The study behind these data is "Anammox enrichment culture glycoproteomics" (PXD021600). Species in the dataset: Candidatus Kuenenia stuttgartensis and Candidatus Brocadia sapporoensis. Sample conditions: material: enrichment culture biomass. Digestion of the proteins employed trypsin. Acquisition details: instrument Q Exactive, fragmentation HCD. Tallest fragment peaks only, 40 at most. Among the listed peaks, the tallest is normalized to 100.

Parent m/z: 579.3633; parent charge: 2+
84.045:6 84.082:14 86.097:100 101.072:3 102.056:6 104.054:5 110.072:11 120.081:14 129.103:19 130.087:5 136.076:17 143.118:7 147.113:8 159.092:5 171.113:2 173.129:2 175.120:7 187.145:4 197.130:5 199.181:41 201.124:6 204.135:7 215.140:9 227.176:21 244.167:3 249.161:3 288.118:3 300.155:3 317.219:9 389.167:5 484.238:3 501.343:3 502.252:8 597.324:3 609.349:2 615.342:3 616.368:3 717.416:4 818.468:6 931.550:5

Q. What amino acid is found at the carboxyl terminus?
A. Lysine (K).

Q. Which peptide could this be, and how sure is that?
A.
1) LLLTTDAIIGK	99%

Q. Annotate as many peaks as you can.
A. {"84.082": "immonium K-NH3", "86.097": "immonium L/I", "129.103": "y1-H2O", "130.087": "y1-NH3", "143.118": "internal IG-CO", "147.113": "y1", "171.113": "internal IG", "187.145": "internal LT-CO", "197.130": "internal LT-H2O", "199.181": "a2", "204.135": "y2", "215.140": "internal LT", "227.176": "b2", "288.118": "internal TDA", "300.155": "internal DAI", "317.219": "y3", "389.167": "internal TTDA", "501.343": "y5", "616.368": "y6", "717.416": "y7", "818.468": "y8", "931.550": "y9"}

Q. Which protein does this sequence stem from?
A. Chaperonin GroEL (groEL, Q1PXW0, Kuenenia stuttgartiensis), residues 554 to 564; the same sequence is also encoded elsewhere (other genes: 1).

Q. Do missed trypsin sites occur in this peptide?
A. No missed sites.

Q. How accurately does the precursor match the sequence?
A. Against the calculated m/z of 579.3606, the error is +4.6 ppm.